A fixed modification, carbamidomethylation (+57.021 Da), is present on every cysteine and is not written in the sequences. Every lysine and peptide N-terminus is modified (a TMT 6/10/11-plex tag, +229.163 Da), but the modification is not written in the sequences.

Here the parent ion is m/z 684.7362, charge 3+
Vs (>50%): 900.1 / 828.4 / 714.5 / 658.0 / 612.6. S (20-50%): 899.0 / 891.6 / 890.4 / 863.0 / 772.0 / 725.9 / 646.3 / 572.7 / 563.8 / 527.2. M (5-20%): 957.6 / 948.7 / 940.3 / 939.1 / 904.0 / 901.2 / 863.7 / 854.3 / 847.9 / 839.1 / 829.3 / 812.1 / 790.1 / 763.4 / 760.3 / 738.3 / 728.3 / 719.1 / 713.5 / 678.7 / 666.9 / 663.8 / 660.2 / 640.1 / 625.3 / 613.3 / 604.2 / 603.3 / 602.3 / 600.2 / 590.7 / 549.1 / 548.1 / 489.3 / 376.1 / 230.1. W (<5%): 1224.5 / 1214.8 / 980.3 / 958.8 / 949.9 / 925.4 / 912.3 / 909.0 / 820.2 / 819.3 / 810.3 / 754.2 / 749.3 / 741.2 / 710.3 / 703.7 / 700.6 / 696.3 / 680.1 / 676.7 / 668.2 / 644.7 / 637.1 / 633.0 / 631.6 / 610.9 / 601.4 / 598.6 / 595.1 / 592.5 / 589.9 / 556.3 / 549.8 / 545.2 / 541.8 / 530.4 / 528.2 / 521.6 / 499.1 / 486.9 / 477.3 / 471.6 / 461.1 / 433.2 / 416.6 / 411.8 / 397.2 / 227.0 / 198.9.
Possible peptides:
1. S(ph)LDIKEPEILK, probability 0.99
Chemical formula: C82[13C]12H162N16[15N]3O28P
Monoisotopic mass: 2051.1888 Da
Error: -1.0 ppm
Matched intensity: 41%
From protein: Testis-expressed protein 2 (TEX2, Q8IWB9)
Protein positions: 538-548
Protein's organism: Homo sapiens
Precursor neutral mass: 2051.187 Da
Order taken from the database: P7-E8
Marked peaks:
mz,ion
376.1,y1
489.3,y2
602.3,y3
957.6,y6
658.0,y7++
714.5,y8++
772.0,y9++
397.2,b1
625.3,b3
738.3,b4
613.3,b6++
725.9,b8++
839.1,b10++
713.5,y4-H2O
527.2,b3-H3PO4
563.8,b6-H3PO4++
790.1,b10-H3PO4++
828.4,y5 or y10++
678.7,prec-H2O+++
528.2,b3-H3PO4 isotope
603.3,y3 isotope

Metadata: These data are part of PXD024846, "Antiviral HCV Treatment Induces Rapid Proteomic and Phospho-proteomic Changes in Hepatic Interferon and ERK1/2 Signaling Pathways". This sample is of Homo sapiens origin. Recorded for this sample: material: liver biopsy; clinical group: chronic hepatitis C virus infection; treatment: before and after direct-acting antiviral therapy mixed in TMT plex. Spectra from Orbitrap Fusion. Fragments were measured at unit resolution, so match them within 0.5 m/z.